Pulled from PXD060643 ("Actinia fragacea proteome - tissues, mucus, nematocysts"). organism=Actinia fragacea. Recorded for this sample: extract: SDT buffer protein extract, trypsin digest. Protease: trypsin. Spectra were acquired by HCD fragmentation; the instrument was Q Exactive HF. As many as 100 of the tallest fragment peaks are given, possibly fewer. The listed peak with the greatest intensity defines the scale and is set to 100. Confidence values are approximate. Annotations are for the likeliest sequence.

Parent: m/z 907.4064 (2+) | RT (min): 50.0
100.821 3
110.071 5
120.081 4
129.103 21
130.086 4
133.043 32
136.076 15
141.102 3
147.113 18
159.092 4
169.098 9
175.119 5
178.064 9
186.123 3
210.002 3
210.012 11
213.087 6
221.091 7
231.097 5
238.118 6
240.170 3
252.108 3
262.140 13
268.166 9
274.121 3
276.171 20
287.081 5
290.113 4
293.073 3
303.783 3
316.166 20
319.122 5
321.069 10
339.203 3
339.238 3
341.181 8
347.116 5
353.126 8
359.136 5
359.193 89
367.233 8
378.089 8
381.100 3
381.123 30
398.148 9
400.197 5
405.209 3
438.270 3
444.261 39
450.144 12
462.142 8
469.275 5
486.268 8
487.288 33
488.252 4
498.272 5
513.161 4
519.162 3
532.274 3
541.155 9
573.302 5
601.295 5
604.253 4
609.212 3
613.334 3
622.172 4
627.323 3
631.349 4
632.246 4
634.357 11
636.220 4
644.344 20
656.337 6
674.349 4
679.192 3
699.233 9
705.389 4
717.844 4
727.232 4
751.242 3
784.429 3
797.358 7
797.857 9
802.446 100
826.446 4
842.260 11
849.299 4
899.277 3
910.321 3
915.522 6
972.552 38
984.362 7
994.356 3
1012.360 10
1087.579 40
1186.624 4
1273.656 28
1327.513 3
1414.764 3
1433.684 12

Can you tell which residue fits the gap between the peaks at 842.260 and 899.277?
The gap comes to 57.017. The residue that fits is glycine (G), residue mass 57.021.

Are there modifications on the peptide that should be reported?
Yes. Present: carbamidomethylation on C3 and carbamidomethylation on C4.

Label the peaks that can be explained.
147.11  y1
262.14  y2
359.19  y3
487.29  y4
634.36  y5
705.39  y6
802.45  y7
915.52  y8
972.55  y9
1087.58  y10
1273.66  y11
1433.68  y12
797.36  y13^2
221.09  b2
381.12  b3
541.16  b4
727.23  b5
842.26  b6
899.28  b7
1012.36  b8
1327.51  b11
129.10  y1-18
130.09  y1-17
341.18  y3-18
469.28  y4-18
784.43  y7-18
994.36  b8-18
353.13  a3
513.16  a4
699.23  a5
141.10  int(PA-28)
169.10  int(PA)
213.09  int(PD)
268.17  int(GLP)
276.17  int(FK)
293.07  int(C[Carbamidomethyl]C[Carbamidomethyl]-28)
316.17  int(PAF)
319.12  int(C[Carbamidomethyl]W-28)
321.07  int(C[Carbamidomethyl]C[Carbamidomethyl])
339.20  int(GLPA)
347.12  int(C[Carbamidomethyl]W)
359.14  int(WDG)
378.09  int(GC[Carbamidomethyl]C[Carbamidomethyl])
444.26  int(PAFK)
462.14  int(C[Carbamidomethyl]WD)
488.25  int(FKPD)
519.16  int(C[Carbamidomethyl]WDG)
622.17  int(C[Carbamidomethyl]C[Carbamidomethyl]WD)
656.34  int(PAFKPD)
120.08  immonium F
133.04  immonium C(cam)
136.08  immonium Y
159.09  immonium W
797.86  y13^2 iso1

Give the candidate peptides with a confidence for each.
YGC[Carbamidomethyl]C[Carbamidomethyl]WDGLPAFKPDK
Certainty: 0.99

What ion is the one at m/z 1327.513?
That's b11 at m/z 1327.513, in other words the first 11 residues (YGCCWDGLPAF), charge 1+.